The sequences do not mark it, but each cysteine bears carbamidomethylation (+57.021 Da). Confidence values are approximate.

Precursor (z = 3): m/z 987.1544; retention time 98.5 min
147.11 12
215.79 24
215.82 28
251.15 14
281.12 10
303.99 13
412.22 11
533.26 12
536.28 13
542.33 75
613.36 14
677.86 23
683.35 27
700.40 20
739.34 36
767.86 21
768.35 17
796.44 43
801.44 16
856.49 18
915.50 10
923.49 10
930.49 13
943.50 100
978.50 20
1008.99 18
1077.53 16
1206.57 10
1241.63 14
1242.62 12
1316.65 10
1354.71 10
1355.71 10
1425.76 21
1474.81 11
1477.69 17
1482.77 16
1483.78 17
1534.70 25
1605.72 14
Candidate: HGDLLFLFPSNLAGPSSEM[Oxidation]ETSAPQGLK, probability 99%
PTMs: oxidation on M19; Precursor error: -0.7 ppm; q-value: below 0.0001; Species: Bos taurus; Observed mass: 2958.441 Da; Order not shown by the fragments: H1-L5, P9-N11, P15-S17, P24-L27
Fragment assignments: 147.11 is y1 +K | 542.33 is y5 | 613.36 is y6 +A | 700.40 is y7 +S | 801.44 is y8 +T | 930.49 is y9 +E | 1077.53 is y10 +M[Oxidation] | 1206.57 is y11 +E | 1477.69 is y14 +PSS | 739.34 is y14++ | 1534.70 is y15 +G | 767.86 is y15++ | 1605.72 is y16 +A | 1008.99 is y20++ | 536.28 is b5 | 683.35 is b6 +F | 796.44 is b7 +L | 943.50 is b8 +F | 1241.63 is b11 +PSN | 1354.71 is b12 +L | 677.86 is b12++ | 1425.76 is b13 +A | 1482.77 is b14 +G | 1316.65 is y25-H2O++ | 915.50 is a8 | 412.22 is int. PSNL | 1355.71 is b12 13C | 1483.78 is b14 13C

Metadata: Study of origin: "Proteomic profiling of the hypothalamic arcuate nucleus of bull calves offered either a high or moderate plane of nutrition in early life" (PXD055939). The biological material was derived from Bos taurus. Experimental condition: material: hypothalamic arcuate nucleus. Cleaved with trypsin. The instrument was Q Exactive HF, and the fragmentation method was HCD.